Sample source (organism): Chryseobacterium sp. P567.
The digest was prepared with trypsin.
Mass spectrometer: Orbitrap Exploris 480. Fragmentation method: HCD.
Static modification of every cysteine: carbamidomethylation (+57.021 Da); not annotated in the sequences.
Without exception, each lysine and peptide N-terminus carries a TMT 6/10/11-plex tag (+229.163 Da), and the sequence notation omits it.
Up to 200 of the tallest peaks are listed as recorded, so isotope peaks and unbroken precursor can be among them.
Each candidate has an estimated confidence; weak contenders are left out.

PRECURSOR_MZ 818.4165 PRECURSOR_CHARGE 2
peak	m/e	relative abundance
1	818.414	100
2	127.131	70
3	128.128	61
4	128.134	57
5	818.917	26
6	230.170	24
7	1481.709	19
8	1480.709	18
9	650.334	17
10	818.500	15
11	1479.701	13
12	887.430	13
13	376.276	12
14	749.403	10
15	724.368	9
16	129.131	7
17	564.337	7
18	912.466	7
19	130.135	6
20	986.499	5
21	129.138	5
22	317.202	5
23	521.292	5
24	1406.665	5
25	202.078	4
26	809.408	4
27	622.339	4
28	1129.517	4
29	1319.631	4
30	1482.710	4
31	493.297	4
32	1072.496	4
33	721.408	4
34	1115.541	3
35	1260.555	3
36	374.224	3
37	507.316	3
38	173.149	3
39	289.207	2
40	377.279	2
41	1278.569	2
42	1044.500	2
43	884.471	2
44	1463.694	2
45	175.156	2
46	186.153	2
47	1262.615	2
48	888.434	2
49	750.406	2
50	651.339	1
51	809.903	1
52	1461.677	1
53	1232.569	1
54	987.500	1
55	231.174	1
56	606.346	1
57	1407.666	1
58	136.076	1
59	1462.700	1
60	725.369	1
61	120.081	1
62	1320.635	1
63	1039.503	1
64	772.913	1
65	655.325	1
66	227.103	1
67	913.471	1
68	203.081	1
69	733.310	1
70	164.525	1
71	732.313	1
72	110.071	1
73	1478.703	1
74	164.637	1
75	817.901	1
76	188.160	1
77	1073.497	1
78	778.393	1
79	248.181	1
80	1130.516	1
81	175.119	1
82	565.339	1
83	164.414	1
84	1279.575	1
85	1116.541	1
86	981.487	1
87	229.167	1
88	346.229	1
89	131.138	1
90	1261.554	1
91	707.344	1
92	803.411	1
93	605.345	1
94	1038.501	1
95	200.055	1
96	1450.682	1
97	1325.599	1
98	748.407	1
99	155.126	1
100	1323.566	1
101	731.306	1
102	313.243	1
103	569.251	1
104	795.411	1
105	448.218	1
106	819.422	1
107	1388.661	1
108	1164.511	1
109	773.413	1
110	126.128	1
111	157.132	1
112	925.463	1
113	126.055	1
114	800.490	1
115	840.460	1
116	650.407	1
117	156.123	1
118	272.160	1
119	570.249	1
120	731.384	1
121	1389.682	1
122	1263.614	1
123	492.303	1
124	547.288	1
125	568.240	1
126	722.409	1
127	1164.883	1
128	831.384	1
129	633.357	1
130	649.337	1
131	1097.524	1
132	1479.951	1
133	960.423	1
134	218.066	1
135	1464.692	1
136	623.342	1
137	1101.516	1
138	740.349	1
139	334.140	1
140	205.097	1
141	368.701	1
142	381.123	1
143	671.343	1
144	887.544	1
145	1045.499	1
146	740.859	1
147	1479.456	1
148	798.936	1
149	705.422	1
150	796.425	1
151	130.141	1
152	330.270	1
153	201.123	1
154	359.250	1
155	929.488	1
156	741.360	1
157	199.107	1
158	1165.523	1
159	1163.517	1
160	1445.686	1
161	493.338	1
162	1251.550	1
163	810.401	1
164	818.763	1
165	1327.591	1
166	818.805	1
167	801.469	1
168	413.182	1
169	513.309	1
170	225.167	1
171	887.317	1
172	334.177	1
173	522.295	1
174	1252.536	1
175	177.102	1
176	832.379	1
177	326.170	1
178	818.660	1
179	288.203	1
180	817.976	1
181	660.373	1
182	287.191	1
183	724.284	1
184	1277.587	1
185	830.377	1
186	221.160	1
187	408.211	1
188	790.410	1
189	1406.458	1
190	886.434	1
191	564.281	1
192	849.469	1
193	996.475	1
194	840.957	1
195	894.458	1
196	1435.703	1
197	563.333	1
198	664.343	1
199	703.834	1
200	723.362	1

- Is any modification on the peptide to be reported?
  The answer is no.

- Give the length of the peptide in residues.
  Length: 10 residues.

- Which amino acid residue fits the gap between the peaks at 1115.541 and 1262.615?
  Spacing 147.074 -> phenylalanine (F), residue mass 147.068.

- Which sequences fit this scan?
  SGFEVYCGMK 0.99

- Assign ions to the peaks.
  imm. F = 120.081, reporter ion = 126.128, reporter ion = 127.131, reporter ion = 128.128, reporter ion = 128.134, reporter ion = 129.131, reporter ion = 129.138, reporter ion = 130.135, reporter ion = 130.141, reporter ion = 131.138, imm. Y = 136.076, internal GF-CO = 177.102, internal GF = 205.097, whole tag = 230.170, whole tag iso1 = 231.174, a1 = 289.207, b1 = 317.202, internal GFE = 334.140, a2 = 346.229, y1-NH3 = 359.250, b2 = 374.224, y1 = 376.276, y1 iso1 = 377.279, internal YCG = 381.123, a3 = 493.297, y2 = 507.316, b3 = 521.292, b3 iso1 = 522.295, y3 = 564.337, y3 iso1 = 565.339, a4 = 622.339, a4 iso1 = 623.342, b4 = 650.334, b4 iso1 = 651.339, y4-NH3 = 707.344, a5 = 721.408, a5 iso1 = 722.409, y4 = 724.368, y4 iso1 = 725.369, b5 = 749.403, b5 iso1 = 750.406, p-H2O²⁺ = 809.408, p-H2O²⁺ iso1 = 809.903, p-H2O²⁺ iso2 = 810.401, p²⁺ = 818.414, a6 = 884.471, y5 = 887.430, y5 iso1 = 888.434, b6-H2O = 894.458, b6 = 912.466, b6 iso1 = 913.471, y6 = 986.499, y6 iso1 = 987.500, a7 = 1044.500, a7 iso1 = 1045.499, b7 = 1072.496, b7 iso1 = 1073.497, y7-H2O = 1097.524, a8 = 1101.516, y7 = 1115.541, y7 iso1 = 1116.541, b8 = 1129.517, b8 iso1 = 1130.516, a9 = 1232.569, b9 = 1260.555, b9 iso1 = 1261.554, y8 = 1262.615, y8 iso1 = 1263.614, y9 = 1319.631, y9 iso1 = 1320.635

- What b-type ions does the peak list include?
  b1, b2, b3, b4, b5, b6, b7, b8 and b9.

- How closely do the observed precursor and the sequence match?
  Computed m/z 818.4174, giving -1.1 ppm error.